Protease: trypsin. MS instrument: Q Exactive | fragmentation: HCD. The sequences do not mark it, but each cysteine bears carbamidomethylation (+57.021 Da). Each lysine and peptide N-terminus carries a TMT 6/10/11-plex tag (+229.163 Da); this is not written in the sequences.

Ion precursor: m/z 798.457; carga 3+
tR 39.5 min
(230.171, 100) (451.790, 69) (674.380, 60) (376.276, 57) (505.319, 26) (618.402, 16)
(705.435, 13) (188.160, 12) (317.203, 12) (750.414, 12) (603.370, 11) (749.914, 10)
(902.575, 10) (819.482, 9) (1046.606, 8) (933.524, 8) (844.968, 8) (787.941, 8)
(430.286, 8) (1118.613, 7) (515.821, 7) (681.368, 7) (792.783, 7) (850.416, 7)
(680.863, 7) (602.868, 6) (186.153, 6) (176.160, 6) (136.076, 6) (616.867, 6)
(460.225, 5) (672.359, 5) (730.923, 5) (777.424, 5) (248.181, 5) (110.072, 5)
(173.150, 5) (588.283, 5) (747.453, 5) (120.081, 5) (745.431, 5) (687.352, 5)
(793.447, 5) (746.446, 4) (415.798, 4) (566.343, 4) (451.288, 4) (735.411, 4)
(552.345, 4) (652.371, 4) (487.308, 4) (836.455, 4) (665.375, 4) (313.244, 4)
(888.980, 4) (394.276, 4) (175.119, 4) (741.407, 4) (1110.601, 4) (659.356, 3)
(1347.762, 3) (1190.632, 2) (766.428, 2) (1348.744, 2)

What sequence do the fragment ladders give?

With a charge of 3+, the precursor at m/z 798.457 amounts to 2392.349 Da as a neutral molecule.

y ladder (C-terminus first), start = water + proton (19.018):
y1 376.276: +357.258 = K(+229.16)
y2 505.319: +129.043 = E
y3 618.402: +113.083 = L/I
y4 705.435: +87.033 = S
y5 819.482: +114.047 = N
y6 933.524: +114.042 = N
y7 1046.606: +113.082 = L/I
Difference between MH+ and the last y ion: 1346.75 = a gap that this step does not resolve

We read the b series from the N-terminus, starting from a proton (1.007):
b1 317.203: +316.196 = S with the terminal +229.16
b2 430.286: +113.083 = L/I
b4 902.575: +472.289 = a mass that would fit D + K(+229.16)
b(n) 1347.762: +445.187 = a gap that this step does not resolve

Reading, N- to C-terminus: SL<472.289><445.187>LNNSLEK (unresolved stretches are given as masses). Leu and Ile weigh the same, so both are written L.

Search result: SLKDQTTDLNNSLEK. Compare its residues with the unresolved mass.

K[TMT6plex]D weighs 472.285, for the gap of 472.289.
QTTD weighs 445.181, for the gap of 445.187.
Peptide mass: 2392.342 Da (calculated).

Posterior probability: 0.99
Annotation: 230.17 -> whole tag; 451.79 -> b4²⁺; 674.38 -> b8²⁺; 376.28 -> y1; 505.32 -> y2; 618.40 -> y3; 705.44 -> y4; 317.20 -> b1; 902.58 -> b4; 819.48 -> y5; 1046.61 -> y7; 933.52 -> y6; 844.97 -> b11²⁺; 787.94 -> b10²⁺; 430.29 -> b2; 515.82 -> b5²⁺; 792.78 -> precursor-NH3³⁺; 616.87 -> b7²⁺; 730.92 -> b9²⁺; 566.34 -> b6²⁺; 487.31 -> y2-H2O; 836.46 -> b11-NH3²⁺; 665.38 -> b8-H2O²⁺; 394.28 -> b3²⁺; 1347.76 -> b8